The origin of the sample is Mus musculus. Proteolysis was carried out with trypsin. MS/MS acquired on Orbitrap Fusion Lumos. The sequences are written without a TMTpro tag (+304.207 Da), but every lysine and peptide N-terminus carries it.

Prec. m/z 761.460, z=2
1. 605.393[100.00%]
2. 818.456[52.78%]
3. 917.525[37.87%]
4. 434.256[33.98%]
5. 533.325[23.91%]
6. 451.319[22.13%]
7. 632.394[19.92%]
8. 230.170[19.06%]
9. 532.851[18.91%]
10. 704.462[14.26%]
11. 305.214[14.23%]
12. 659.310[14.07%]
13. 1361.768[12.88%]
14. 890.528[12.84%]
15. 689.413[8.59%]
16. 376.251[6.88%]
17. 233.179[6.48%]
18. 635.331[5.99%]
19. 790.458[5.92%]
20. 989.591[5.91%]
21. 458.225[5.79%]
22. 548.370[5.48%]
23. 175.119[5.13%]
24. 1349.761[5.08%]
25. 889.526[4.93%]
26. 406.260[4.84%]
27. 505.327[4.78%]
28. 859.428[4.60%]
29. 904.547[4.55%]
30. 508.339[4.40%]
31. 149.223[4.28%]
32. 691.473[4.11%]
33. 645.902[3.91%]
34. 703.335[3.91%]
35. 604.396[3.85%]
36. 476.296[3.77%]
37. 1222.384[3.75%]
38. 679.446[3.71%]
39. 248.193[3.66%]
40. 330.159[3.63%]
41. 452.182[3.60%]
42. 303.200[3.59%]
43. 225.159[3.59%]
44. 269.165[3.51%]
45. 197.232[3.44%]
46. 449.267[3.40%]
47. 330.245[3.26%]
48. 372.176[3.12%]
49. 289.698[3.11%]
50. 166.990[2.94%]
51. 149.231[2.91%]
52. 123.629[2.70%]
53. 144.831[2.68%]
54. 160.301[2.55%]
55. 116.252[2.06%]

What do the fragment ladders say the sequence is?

Given a precursor m/z of 761.460 and a charge of 2+, the neutral mass equals 1520.905 Da.

Beginning at water plus a proton (19.018), read the y ions from the C-terminus:
y1 451.319: +432.301 = K(+304.21)
y2 508.339: +57.020 = G
y3 605.393: +97.054 = P
y4 704.462: +99.069 = V
y? 890.528: +186.066 = possibly W, or A + D, or E + G (order not shown)
y? 989.591: +99.063 = V
Delta mass, final y ion to intact peptide (MH+): 532.32 = possibly D + L/I, or E + V, after taking off the terminal +304.21 (order not shown)

Stepping through the b ions from the N-terminus, beginning from a proton (1.007):
b1 434.256: +433.249 = E with the terminal +304.21
b2 533.325: +99.069 = V
b3 632.394: +99.069 = V
b4 689.413: +57.019 = G
b5 818.456: +129.043 = E
b6 917.525: +99.069 = V
(MH+ - H2O) less the final b ion: 586.38 = a gap that this step does not resolve

Assigned peptide EVVGEVPGK, theoretical mass 1520.906 Da.

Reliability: near certain
Assignments: 305.21: cleaved tag, 406.26: a1, 434.26: b1, 451.32: y1, 505.33: a2, 508.34: y2, 533.33: b2, 604.40: a3, 605.39: y3, 632.39: b3, 689.41: b4, 704.46: y4, 790.46: a5, 818.46: b5, 889.53: a6, 890.53: y6, 917.53: b6, 989.59: y7